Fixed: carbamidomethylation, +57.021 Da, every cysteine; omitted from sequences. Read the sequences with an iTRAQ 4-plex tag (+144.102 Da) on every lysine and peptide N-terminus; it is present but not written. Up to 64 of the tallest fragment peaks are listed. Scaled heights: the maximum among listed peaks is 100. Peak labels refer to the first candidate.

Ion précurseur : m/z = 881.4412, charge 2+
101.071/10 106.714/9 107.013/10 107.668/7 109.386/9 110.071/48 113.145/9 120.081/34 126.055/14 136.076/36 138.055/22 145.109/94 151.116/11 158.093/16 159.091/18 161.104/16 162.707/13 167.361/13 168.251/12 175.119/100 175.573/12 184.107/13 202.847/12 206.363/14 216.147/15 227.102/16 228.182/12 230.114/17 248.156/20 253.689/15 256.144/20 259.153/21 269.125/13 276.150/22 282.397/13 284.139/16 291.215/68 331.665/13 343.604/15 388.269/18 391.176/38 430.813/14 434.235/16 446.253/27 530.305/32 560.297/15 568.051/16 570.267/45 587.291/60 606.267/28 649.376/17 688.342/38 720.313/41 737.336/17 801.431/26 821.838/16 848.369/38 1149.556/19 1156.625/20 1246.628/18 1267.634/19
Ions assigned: 175.12 y1 +R; 587.29 y4 +PWE; 688.34 y5 +T; 801.43 y6 +L; 276.15 b1 +M; 391.18 b2 +D; 606.27 b4 +SQ; 720.31 b5 +N; 848.37 b6 +Q; 158.09 y1-NH3; 570.27 y4-NH3; 1267.63 y10-NH3; 248.16 a1; 101.07 immonium Q; 159.09 immonium W; 145.11 intact tag
Suggested sequence: MDSQNQLLTPWER, 99%
Molecular formula: C73[13C]3H120N21[15N]O24S
Error: +2.3 ppm
Bond coverage: 9 of 12
Organism: Mus musculus
Precursor neutral mass: 1760.868 Da

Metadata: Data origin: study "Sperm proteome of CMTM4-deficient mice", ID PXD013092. Organism(s): Mus musculus. The sample: material: sperm; itraq mix: Cmtm4 knockout and wild type. Proteins were cut into peptides with trypsin. These spectra were measured on Q Exactive.